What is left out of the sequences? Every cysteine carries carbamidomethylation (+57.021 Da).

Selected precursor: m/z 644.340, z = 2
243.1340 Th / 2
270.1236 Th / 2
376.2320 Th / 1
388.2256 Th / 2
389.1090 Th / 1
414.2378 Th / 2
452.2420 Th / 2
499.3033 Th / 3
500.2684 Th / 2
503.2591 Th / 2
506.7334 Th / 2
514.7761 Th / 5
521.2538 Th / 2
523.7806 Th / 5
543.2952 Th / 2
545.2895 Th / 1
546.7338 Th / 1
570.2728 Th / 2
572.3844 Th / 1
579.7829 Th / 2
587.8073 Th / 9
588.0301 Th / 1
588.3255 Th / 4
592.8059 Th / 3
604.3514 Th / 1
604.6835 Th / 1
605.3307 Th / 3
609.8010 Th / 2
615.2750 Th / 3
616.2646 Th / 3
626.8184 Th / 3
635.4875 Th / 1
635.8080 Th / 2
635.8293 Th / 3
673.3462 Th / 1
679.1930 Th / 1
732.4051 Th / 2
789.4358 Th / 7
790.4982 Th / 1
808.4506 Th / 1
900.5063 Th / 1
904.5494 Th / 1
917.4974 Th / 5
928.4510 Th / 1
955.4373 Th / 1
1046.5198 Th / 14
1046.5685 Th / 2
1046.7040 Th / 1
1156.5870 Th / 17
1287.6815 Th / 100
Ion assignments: 503.2591 is y4+; 732.4051 is y6+; 789.4358 is y7+; 917.4974 is y8+; 1046.5198 is y9+; 587.8073 is y10++; 1156.5870 is y10-H2O+; 635.8293 is precursor-NH3++; 1287.6815 is precursor+
Possible peptides:
* LQEQGKTEQAR (0.99)
Monoisotopic mass: 1286.6579 Da | Matched intensity: 66% | Observed mass: 1286.665 Da | Stretches of unproven order: K6-T7, E8-R11

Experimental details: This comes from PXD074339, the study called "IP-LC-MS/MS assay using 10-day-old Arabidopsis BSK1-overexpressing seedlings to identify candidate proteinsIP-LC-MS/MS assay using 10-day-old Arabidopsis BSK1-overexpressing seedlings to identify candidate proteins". Sample organism: Arabidopsis thaliana. Sample details: material: seedlings; time: 10 days; extract: anti-GFP immunoprecipitation. The peptides come from proteins digested with trypsin. Spectra were recorded on timsTOF Pro using CID fragmentation.